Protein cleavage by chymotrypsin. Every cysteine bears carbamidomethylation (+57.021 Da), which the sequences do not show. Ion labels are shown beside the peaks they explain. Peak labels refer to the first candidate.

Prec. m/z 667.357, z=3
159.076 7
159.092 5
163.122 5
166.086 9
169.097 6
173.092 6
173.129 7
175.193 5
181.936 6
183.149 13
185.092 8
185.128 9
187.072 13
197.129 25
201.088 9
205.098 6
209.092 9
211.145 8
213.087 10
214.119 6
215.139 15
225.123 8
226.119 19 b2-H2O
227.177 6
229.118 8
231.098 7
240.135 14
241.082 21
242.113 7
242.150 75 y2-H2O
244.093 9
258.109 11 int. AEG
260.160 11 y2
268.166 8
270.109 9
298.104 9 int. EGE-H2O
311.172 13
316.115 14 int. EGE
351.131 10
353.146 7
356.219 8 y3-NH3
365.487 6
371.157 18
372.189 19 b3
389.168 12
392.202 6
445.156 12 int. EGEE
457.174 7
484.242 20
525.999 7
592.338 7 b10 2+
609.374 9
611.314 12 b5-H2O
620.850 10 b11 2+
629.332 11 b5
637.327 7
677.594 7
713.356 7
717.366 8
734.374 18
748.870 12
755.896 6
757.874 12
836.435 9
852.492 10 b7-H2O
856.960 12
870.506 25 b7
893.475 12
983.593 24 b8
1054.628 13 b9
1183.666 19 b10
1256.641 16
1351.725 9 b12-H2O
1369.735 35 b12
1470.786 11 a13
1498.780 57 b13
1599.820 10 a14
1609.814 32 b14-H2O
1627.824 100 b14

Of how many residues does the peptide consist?
Residues: 17.

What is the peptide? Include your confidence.
DKQKEKIIAEGEEELQL
Posterior probability: 99%
Close rivals: none found

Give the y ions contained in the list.
y2.

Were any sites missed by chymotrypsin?
1 left uncut: after L15.

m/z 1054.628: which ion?
It is b9 at m/z 1054.628: the first 9 residues (DKQKEKIIA), charge 1+.